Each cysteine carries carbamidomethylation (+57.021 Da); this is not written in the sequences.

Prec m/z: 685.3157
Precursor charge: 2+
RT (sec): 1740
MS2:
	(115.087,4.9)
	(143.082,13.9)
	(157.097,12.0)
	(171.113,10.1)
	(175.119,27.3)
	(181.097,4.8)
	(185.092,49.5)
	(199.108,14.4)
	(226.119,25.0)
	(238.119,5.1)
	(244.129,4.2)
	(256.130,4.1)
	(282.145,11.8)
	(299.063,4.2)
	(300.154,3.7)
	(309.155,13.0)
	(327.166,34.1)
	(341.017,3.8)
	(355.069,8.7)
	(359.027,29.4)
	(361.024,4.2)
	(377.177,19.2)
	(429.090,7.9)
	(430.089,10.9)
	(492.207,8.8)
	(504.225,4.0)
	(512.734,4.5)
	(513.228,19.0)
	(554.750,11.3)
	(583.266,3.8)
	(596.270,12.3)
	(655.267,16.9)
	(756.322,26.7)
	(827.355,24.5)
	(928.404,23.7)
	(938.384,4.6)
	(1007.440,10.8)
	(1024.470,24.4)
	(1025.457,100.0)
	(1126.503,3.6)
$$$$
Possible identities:
  AATTPTATYN(deam)SDR (prob. 0.99)
PTMs: deamidation on N10
Theoretical neutral mass: 1368.6157 Da
Explained intensity: 68%
Bonds covered: 10 of 12
Source protein: Voltage-dependent calcium channel gamma-2 subunit (CACNG2, Q9Y698)
Species: Homo sapiens
Matched peaks: {"a2": 115.087, "b2": 143.082, "int(TP-28)": 171.113, "y1": 175.119, "int(TP-18)": 181.097, "int(TP)": 199.108, "b3-18": 226.119, "b3": 244.129, "int(TTP-18)": 282.145, "int(TTP)": 300.154, "b4-18": 327.166, "y3": 377.177, "y4": 492.207, "y9-18^2+": 504.225, "y9^2+": 513.228, "y10-18^2+": 554.750, "y5": 655.267, "y6": 756.322, "y7": 827.355, "y8": 928.404, "y9-18": 1007.440, "y9": 1025.457, "y10": 1126.503}

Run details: The sample under study is from Homo sapiens. Proteolysis: trypsin. Fragmentation was done with HCD.